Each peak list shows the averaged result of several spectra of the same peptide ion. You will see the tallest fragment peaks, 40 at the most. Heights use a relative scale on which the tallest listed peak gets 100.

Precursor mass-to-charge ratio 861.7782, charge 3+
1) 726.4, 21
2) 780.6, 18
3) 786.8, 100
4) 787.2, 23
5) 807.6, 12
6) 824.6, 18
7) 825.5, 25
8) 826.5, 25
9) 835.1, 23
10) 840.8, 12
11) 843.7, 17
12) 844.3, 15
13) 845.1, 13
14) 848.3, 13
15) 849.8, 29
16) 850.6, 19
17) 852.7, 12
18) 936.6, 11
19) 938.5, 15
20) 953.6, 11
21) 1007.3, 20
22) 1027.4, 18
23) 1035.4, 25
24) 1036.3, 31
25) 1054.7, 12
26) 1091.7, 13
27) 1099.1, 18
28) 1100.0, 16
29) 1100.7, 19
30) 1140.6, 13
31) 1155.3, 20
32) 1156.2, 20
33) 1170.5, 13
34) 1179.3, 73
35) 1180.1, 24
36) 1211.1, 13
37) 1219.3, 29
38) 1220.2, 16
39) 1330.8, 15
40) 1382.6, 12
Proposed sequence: IISAEGHDGFLLEFTQVNSHIQK - near certain
Chemical formula: C116H179N31O36; Calculated mass: 2582.3129 Da; Intensity explained: 51%; Organism: Schizosaccharomyces pombe; Order not fixed by the main ion series: S3-E5, D8-G9, N18-I21
Annotation:
726.4	y6
825.5	y7 +V
953.6	y8 +Q
1054.7	y9 +T
1330.8	y11 +EF
852.7	y14 2+ +FLL
938.5	y16 2+ +DG
1007.3	y17 2+ +H
1035.4	y18 2+ +G
1179.3	y21 2+ +SAE
786.8	y21 3+
1027.4	b10
1140.6	b11 +L
1382.6	b13 +LE
1155.3	b21 2+
1219.3	b22 2+ +Q
936.6	y8-NH3

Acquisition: Organism: Schizosaccharomyces pombe. Method used for fragmentation: CID. Fragment m/z values are accurate only to about 0.5.